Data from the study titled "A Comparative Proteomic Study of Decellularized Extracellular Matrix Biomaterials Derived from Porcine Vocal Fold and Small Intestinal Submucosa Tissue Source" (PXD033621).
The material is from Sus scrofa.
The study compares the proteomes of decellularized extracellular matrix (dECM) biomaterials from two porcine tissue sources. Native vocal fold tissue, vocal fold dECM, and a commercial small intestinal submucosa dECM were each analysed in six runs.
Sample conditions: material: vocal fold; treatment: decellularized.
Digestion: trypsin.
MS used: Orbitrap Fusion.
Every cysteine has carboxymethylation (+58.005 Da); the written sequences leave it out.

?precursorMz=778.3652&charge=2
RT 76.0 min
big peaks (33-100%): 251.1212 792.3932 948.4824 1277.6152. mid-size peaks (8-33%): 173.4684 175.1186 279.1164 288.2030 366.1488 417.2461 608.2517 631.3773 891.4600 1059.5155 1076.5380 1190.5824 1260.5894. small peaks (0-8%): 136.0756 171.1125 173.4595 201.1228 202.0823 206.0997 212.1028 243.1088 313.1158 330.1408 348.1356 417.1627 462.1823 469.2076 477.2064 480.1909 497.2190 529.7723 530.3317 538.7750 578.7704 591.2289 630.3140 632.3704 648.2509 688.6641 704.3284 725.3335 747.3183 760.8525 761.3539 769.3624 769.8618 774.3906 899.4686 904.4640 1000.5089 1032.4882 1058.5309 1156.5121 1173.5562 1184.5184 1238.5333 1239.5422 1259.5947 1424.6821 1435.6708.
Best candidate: MFSNQGVCTLEIR
Confidence: 99%
Molecular formula: C65H106N18O22S2; Monoisotopic mass: 1554.7170 Da; Error: -0.8 ppm; Matched intensity: 83%; Observed mass: 1554.716 Da
Peak assignments:
- y8, 948.4824
- y6, 792.3932
- a2, 251.1212
- y11, 1277.6152
- y7, 891.4600
- y9, 1076.5380
- y2, 288.2030
- b2, 279.1164
- y10, 1190.5824
- y9-17, 1059.5155
- y5, 631.3773
- y11-17, 1260.5894
- y3, 417.2461
- y1, 175.1186
- b3, 366.1488
- b5, 608.2517
- parent-18^2 13C, 769.8618
- b4, 480.1909
- y4, 530.3317
- b6-17, 648.2509
- internal-SNQ, 330.1408
- b5-17, 591.2289
- y9-18^2, 529.7723
- internal-SN, 202.0823
- y10-17, 1173.5562
- b4-18, 462.1823
- internal-NQ, 243.1088
- parent-18^2, 769.3624
- b7-17, 747.3183
- y12-17^2, 704.3284
- y9^2, 538.7750
- internal-FSNQ, 477.2064
- y11-18, 1259.5947
- b3-18, 348.1356
- y9-18, 1058.5309
- y12, 1424.6821